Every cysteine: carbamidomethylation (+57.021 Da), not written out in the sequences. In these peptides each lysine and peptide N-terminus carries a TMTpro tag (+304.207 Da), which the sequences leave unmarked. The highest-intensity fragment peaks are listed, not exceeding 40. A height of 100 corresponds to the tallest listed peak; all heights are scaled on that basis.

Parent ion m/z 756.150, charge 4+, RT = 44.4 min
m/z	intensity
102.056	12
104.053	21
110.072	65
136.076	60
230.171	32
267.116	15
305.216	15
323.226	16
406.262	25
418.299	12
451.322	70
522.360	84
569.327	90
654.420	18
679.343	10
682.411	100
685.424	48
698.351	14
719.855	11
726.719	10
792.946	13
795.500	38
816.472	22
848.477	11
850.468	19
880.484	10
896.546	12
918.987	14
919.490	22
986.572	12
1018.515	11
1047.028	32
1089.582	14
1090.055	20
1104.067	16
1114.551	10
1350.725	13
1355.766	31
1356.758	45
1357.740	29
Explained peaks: 451.322: y1, 522.360: y2, 685.424: y3, 816.472: y4, 986.572: y6, 792.946: y11++, 918.987: y13++, 406.262: b1, 569.327: b2, 682.411: b3, 795.500: b4, 896.546: b5, 1018.515: b14++, 679.343: b14+++, 1047.028: b15++, 698.351: b15+++, 654.420: a3, 102.056: immonium E, 104.053: immonium M, 110.072: immonium H, 136.076: immonium Y, 305.216: intact tag, 919.490: y13++ M+1
Match: TYILTCEHDVLRDDGIMYAK, confident
PTMs: only the fixed ones | Calculated monoisotopic mass: 3020.5597 Da | Bond coverage: 13 of 19 | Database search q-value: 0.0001 | From protein: Neutral cholesterol ester hydrolase 1 (Nceh1, Q8BLF1) | Precursor neutral mass: 3020.571 Da | Residues the ladder does not order: C6-E7, H8-D9, V10-D14

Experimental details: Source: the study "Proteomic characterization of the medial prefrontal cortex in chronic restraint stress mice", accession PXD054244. Derived from Mus musculus. Recorded for this sample: material: medial prefrontal cortex. The proteins underwent trypsin digestion. The measurements were made on Orbitrap Fusion Lumos.